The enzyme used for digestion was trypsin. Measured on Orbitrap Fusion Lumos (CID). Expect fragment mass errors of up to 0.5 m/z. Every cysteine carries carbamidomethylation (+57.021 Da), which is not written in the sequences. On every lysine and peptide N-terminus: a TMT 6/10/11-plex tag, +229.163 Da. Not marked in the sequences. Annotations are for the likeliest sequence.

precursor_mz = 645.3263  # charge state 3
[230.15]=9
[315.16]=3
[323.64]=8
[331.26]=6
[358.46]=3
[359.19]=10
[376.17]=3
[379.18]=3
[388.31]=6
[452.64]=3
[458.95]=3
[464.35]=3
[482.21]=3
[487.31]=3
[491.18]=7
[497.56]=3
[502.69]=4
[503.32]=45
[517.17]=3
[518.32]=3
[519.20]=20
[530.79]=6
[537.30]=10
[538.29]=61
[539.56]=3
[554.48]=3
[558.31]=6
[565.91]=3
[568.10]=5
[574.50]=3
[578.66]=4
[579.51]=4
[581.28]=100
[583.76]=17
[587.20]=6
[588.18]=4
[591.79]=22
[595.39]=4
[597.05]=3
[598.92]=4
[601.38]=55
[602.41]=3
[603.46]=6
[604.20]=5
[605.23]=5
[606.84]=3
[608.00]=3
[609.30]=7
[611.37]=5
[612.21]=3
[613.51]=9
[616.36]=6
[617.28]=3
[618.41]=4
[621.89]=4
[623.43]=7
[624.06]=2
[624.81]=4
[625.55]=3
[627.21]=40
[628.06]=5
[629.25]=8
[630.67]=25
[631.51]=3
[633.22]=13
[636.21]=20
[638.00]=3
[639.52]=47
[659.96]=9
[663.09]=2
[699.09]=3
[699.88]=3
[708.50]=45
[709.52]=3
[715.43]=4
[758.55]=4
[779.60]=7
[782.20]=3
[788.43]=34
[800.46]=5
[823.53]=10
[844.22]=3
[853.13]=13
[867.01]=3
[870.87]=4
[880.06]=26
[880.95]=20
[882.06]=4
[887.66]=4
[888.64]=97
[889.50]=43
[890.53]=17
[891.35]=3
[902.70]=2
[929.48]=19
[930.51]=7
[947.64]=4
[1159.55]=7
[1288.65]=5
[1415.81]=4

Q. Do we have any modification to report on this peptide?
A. No, nothing to report.

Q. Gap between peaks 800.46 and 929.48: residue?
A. The spacing of 129.02 matches glutamate (E), whose residue mass is 129.04.

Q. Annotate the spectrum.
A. 323.64 (y(3) 2+ +KNR); 503.32 (y(6) 2+ +TEE); 611.37 (y(8) 2+ +SE); 659.96 (y(9) 2+ +P); 1415.81 (y(10) +P); 708.50 (y(10) 2+); 788.43 (y(11) 2+ +C); 359.19 (b(1) +E); 519.20 (b(2) +C); 616.36 (b(3) +P); 800.46 (b(5) +PS); 929.48 (b(6) +E); 1159.55 (b(8) +TE); 1288.65 (b(9) +E); 823.53 (b(10) 2+ +K); 331.26 (a(1)); 491.18 (a(2)); 636.21 (b(9)-H2O 2+ or b(9)-NH3 2+); 639.52 (prec-H2O 3+); 617.28 (b(3) isotope); 930.51 (b(6) isotope)

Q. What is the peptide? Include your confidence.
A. ECPPSETEEKNR
ID confidence: confident